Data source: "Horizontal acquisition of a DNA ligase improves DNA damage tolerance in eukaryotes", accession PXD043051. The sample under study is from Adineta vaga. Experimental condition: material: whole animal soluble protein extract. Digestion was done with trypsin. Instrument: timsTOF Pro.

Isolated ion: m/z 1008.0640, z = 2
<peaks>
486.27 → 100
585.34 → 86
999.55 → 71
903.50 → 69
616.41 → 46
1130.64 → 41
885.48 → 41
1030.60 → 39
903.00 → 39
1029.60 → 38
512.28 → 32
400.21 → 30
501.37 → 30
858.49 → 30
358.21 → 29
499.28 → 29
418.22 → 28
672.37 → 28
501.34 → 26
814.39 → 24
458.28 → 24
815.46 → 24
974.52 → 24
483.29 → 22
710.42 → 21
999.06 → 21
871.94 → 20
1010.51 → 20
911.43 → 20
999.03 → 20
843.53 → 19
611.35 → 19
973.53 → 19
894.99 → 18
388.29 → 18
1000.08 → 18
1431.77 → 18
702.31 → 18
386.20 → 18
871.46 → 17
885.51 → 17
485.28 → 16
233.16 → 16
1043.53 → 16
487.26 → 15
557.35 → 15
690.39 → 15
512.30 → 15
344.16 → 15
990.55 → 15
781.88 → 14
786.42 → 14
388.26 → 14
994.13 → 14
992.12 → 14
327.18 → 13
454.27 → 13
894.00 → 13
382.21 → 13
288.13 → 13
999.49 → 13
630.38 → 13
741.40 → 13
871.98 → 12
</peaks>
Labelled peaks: 388.29 [y3+] | 501.37 [y4+] | 616.41 [y5+] | 843.53 [y7+] | 1029.60 [y9+] | 1130.64 [y10+] | 903.00 [y16++] | 358.21 [b3+] | 486.27 [b4+] | 585.34 [b5+] | 672.37 [b6+] | 786.42 [b7+] | 885.48 [b8+] | 894.00 [y16-H2O++] | 458.28 [a4+] | 557.35 [a5+] | 999.06 [precursor-H2O++] | 999.55 [precursor-NH3++] | 903.50 [y16++ isotope] | 1030.60 [y9+ isotope]
Assignment: PIFQVSNVTGENLDLLKK
Estimated confidence: 0.99
Modified residues: none
Monoisotopic mass: 2014.1099 Da
Mass error: +1.8 ppm
Intensity explained: 49%
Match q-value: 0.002
Neutral mass: 2014.113 Da
Termini: one end was not made by the enzyme
Stretches of unproven order: P1-I2, G10-E11, N12-L13, L16-K18